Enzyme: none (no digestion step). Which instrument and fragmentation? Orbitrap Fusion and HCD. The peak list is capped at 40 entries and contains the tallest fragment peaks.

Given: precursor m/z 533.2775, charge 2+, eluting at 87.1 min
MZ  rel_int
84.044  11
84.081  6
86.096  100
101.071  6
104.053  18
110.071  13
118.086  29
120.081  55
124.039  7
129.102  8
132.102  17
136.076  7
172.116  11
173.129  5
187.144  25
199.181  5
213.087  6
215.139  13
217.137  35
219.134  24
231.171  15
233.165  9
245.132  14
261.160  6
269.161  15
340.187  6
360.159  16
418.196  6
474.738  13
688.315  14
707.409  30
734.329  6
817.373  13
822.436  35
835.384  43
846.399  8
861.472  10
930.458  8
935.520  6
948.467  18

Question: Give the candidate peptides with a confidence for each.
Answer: TLTDEQFLV
How sure: confident
Not ruled out: none in contention

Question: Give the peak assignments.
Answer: 118.086 -> y1 | 231.171 -> y2 | 215.139 -> b2 | 688.315 -> b6 | 835.384 -> b7 | 948.467 -> b8 | 817.373 -> b7-H2O | 930.458 -> b8-H2O | 187.144 -> a2 | 233.165 -> internal-FL-CO | 261.160 -> internal-FL | 84.044 -> immonium E-H2O | 86.096 -> immonium L/I | 101.071 -> immonium Q | 120.081 -> immonium F
Probably mixed in: MLDPLEVHL (2+), giving 132.102 -> y1 | 245.132 -> b2 | 269.161 -> y2 | 360.159 -> b3 | 707.409 -> y6 | 822.436 -> y7 | 935.520 -> y8